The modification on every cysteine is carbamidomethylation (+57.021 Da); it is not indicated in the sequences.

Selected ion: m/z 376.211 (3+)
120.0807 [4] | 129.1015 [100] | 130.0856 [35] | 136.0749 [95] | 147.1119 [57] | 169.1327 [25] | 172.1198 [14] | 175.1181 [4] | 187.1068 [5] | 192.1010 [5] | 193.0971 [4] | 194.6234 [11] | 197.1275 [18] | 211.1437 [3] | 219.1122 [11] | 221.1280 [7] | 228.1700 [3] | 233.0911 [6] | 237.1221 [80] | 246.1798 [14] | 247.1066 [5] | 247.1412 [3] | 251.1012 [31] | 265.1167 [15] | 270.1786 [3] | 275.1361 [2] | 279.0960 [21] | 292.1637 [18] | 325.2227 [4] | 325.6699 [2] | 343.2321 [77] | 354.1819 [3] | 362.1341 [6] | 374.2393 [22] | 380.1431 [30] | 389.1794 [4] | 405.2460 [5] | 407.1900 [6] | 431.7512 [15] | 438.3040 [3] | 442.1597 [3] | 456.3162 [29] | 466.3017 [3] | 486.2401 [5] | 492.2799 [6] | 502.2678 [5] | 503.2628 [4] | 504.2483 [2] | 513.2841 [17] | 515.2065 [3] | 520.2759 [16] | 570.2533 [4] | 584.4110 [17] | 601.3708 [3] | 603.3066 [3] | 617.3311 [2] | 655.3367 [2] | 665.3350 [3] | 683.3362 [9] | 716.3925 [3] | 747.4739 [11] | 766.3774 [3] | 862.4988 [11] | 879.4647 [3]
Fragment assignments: 129.1015 -> y1-H2O; 130.0856 -> y1-NH3; 136.0749 -> imm(Y); 147.1119 -> y1; 169.1327 -> internal PV-CO; 172.1198 -> y3²⁺; 197.1275 -> internal PV; 211.1437 -> internal IP; 228.1700 -> y2-H2O; 237.1221 -> a2; 246.1798 -> y2; 247.1066 -> b2-H2O; 251.1012 -> internal YD-CO; 265.1167 -> b2; 279.0960 -> internal YD; 292.1637 -> internal YK; 325.2227 -> y3-H2O; 343.2321 -> y3; 362.1341 -> b3-H2O; 374.2393 -> y6²⁺; 380.1431 -> b3; 405.2460 -> internal YKI; 407.1900 -> internal DYK; 431.7512 -> y7²⁺; 438.3040 -> y4-H2O; 442.1597 -> internal YDY; 456.3162 -> y4; 513.2841 -> y8²⁺; 520.2759 -> internal DYKI; 570.2533 -> internal YDYK; 584.4110 -> y5; 747.4739 -> y6; 766.3774 -> b6-H2O; 862.4988 -> y7
Candidate peptides:
  TYDYKIPVK - 99%
Molecular formula: C54H83N11O15; Monoisotopic mass: 1125.6070 Da; Intensity explained: 86%; Species: Caenorhabditis elegans; Residues the ladder does not order: none

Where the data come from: The sample originates from Caenorhabditis elegans. Experimental condition: material: embryos; treatment: heat stress (26 °C); extract: GFP-Trap immunoprecipitation. Protein cleavage by trypsin. The instrument was Orbitrap Exploris 480, and the fragmentation method was HCD.